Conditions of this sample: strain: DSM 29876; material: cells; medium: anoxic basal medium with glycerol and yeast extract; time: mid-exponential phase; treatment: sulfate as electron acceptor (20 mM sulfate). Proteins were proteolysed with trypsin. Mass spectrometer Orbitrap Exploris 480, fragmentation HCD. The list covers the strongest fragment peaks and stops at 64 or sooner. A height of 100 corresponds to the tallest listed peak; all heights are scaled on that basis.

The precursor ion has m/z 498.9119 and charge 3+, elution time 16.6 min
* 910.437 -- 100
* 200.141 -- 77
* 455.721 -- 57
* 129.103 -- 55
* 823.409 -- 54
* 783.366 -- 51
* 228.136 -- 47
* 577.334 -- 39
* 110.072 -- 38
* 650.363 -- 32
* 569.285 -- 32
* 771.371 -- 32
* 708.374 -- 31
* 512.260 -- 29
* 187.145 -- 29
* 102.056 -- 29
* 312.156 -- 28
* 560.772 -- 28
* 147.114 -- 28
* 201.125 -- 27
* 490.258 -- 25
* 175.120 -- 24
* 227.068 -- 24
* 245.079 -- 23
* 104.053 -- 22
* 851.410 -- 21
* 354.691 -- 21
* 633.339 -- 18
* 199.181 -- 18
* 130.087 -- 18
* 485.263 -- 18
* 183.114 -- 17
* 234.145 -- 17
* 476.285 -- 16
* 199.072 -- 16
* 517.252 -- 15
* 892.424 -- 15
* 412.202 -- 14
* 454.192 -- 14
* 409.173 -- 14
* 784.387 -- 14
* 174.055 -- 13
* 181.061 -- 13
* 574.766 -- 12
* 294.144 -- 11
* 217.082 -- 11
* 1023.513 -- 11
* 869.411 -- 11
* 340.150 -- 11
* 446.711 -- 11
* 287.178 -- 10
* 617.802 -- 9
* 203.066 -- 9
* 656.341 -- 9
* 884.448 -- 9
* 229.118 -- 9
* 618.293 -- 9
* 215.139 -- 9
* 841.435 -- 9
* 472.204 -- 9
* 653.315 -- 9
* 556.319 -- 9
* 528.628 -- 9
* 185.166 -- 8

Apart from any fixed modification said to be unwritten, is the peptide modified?
None to report.

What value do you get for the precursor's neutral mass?
1493.714 Da; that is (m/z − 1.00728) times 3.

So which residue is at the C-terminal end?
Residue: lysine (K).

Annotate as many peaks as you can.
y1 = 147.114; y2 = 234.145; y4 = 476.285; y5 = 577.334; y6 = 708.374; y6²⁺ = 354.691; y7 = 823.409; y7²⁺ = 412.202; y8 = 910.437; y8²⁺ = 455.721; y9 = 1023.513; y9²⁺ = 512.260; y10²⁺ = 569.285; b2 = 245.079; b4 = 472.204; y1-H2O = 129.103; y1-NH3 = 130.087; y8-H2O = 892.424; y8-H2O²⁺ = 446.711; y10-NH3²⁺ = 560.772; b2-H2O = 227.068; b3-H2O = 340.150; b4-H2O = 454.192; a1 = 102.056; a2 = 217.082; internal-IS-H2O = 183.114; internal-IN-CO = 200.141; internal-IS = 201.125; internal-SD = 203.066; internal-IN = 228.136; internal-DI = 229.118; imm. M = 104.053

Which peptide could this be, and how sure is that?
EDINISDMTNKSK, 0.99

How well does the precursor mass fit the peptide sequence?
Theory gives m/z 498.9083; the error is then +7.1 ppm.